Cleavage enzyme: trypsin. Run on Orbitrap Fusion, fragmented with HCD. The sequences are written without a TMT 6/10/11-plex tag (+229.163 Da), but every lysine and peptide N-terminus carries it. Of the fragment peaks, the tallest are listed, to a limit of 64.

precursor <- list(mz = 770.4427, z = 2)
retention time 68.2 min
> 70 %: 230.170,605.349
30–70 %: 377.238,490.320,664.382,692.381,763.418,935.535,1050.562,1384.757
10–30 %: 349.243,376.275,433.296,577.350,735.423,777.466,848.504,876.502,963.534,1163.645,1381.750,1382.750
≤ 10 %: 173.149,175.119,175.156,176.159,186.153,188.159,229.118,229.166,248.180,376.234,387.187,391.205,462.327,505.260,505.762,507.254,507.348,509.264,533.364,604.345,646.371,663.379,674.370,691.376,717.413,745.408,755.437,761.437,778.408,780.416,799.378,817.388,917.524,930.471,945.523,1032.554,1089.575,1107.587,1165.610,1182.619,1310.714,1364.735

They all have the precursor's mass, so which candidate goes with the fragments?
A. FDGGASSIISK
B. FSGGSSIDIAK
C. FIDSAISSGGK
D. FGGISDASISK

Choose C, FIDSAISSGGK. For the b and y ions, the match counts are 3 for A, 3 for B, 17 for C and 3 for D.

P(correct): 99%
Peak annotations: {"whole tag": 230.170, "b3": 605.349, "y5": 664.382, "b1": 377.238, "y8": 935.535, "b5": 763.418, "b2": 490.320, "b4": 692.381, "b8": 1050.562, "b6": 876.502, "y4": 577.350, "a1": 349.243, "y6": 777.466, "y7": 848.504, "y10": 1163.645, "y1": 376.275, "a5": 735.423, "y2": 433.296, "b7": 963.534, "a2": 462.327, "prec-H2O 2+": 761.437, "b8-H2O": 1032.554, "b5-H2O": 745.408, "b7-H2O": 945.523, "b9": 1107.587, "y5-H2O": 646.371, "b4-H2O": 674.370, "y8-H2O": 917.524, "IDSA internal": 387.187, "b9-H2O": 1089.575, "ID internal": 229.118}